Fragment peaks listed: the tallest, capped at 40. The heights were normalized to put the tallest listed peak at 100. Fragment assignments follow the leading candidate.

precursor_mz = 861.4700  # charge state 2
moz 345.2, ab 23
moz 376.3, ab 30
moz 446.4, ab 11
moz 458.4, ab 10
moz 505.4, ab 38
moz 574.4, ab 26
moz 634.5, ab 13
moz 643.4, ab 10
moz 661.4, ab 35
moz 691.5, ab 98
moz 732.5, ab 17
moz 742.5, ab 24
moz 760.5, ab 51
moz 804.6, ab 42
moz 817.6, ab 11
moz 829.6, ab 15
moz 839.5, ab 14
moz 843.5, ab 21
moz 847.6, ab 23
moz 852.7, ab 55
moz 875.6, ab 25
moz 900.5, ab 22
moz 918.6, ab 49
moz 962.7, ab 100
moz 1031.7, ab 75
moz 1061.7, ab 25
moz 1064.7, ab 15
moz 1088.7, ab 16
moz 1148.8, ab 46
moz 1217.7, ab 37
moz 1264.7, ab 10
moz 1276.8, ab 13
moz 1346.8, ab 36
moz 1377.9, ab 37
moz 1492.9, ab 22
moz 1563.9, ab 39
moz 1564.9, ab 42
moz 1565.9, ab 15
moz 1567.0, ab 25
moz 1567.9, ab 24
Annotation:
m/z 376.3: y1+ +K[TMT6plex]
m/z 505.4: y2+ +E
m/z 634.5: y3+ +E
m/z 691.5: y4+ +G
m/z 804.6: y5+ +I
m/z 875.6: y6+ +A
m/z 962.7: y7+ +S
m/z 1061.7: y8+ +V
m/z 1148.8: y9+ +S
m/z 1276.8: y10+ +Q
m/z 1377.9: y11+ +T
m/z 345.2: b1+ +[TMT6plex]-D
m/z 446.4: b2+ +T
m/z 574.4: b3+ +Q
m/z 661.4: b4+ +S
m/z 760.5: b5+ +V
m/z 847.6: b6+ +S
m/z 918.6: b7+ +A
m/z 1031.7: b8+ +I
m/z 1088.7: b9+ +G
m/z 1217.7: b10+ +E
m/z 1346.8: b11+ +E
m/z 643.4: b4-H2O+
m/z 742.5: b5-H2O+
m/z 829.6: b6-H2O+
m/z 900.5: b7-H2O+
m/z 732.5: a5+
m/z 852.7: parent-H2O++
Hits:
  [TMT6plex]-DTQSVSAIGEEK[TMT6plex] (confidence 99%)
Mass error: +0.3 ppm; Intensity explained: 80%; Protein match: RNA-binding protein 28 (RBM28, Q9NW13); Location: 197-208; Precursor neutral mass: 1720.925 Da; Residues the ladder does not order: none

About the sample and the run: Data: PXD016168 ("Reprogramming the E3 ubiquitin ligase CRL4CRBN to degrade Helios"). Sampled organism(s): Homo sapiens. Sample conditions: run type: fraction series; strain: Jurkat; material: cells; health: T-cell acute lymphoblastic leukemia cell line; time: 4 hours; tmt channels: vehicle (DMSO) x3, ALV1 1 µM, ALV2 1 µM; fraction: 18. The protease here was trypsin. Instrument: Orbitrap Fusion Lumos (fragmentation by CID). Fragments were measured at unit resolution, so match them within 0.5 m/z.